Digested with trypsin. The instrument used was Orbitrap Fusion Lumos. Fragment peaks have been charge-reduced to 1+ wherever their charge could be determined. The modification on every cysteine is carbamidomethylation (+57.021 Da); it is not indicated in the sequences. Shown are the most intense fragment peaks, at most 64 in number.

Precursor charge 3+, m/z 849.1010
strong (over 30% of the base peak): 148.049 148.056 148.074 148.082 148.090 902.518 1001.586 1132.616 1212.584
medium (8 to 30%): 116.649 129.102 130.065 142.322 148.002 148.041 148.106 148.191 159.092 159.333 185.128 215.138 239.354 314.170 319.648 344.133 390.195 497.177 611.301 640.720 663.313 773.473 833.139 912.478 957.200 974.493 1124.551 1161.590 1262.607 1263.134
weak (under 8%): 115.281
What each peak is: 773.47 (y7); 902.52 (y8); 1001.59 (y9); 1132.62 (y10); 185.13 (b2); 314.17 (b3); 912.48 (b9); 1124.55 (b11); 129.10 (y1-18)
Possible identities:
1. ALEVADKANPDM[+15.9949]AAMVEGIELTLK (80%)
2. ALEVADKANPDMAAM[+15.9949]VEGIELTLK (5%)
These differ only in where the modification sits.
Measured neutral mass: 2544.281 Da